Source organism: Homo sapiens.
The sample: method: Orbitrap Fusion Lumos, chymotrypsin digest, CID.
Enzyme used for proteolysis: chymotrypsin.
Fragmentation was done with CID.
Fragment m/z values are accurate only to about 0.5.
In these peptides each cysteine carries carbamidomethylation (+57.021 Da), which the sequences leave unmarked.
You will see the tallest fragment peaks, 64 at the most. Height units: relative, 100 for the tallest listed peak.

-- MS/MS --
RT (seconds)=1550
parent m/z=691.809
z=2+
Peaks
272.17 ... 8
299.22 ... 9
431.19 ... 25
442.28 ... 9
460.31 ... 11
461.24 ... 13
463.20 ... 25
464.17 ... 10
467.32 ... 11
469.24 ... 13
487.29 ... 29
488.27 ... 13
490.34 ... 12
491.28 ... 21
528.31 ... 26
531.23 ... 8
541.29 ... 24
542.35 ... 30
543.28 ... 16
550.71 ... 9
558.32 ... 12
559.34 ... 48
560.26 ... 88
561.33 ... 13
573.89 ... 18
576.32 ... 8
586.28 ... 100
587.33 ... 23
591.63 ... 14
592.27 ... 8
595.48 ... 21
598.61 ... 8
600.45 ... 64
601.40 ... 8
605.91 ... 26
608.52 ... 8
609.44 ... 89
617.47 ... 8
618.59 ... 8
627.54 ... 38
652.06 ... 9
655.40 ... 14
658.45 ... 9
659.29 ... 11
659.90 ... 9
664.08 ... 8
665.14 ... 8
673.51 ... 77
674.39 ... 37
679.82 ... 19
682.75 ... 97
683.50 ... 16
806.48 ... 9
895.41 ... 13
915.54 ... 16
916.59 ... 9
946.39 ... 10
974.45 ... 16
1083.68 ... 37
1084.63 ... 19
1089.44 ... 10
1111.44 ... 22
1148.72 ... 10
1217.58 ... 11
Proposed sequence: TAVSEKDDQDGAF - firm
Elemental formula: C57H87N15O25 | Monoisotopic mass: 1381.5998 Da | Intensity explained: 21% | Bond coverage: 6 of 12 | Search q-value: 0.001 | From protein: Bleomycin hydrolase (BLMH, Q13867) | Taxon: Homo sapiens | Precursor neutral mass: 1381.603 Da | Residues the ladder does not order: T1-A2, S4-E5, K6-Q9, G11-A12
Explained peaks: {"272.17": "b3+", "460.31": "a5+", "605.91": "y11++", "609.44": "b12++", "682.75": "prec-H2O++", "895.41": "y8+", "974.45": "b9+", "1089.44": "b10+", "1111.44": "y10+", "1217.58": "b12+"}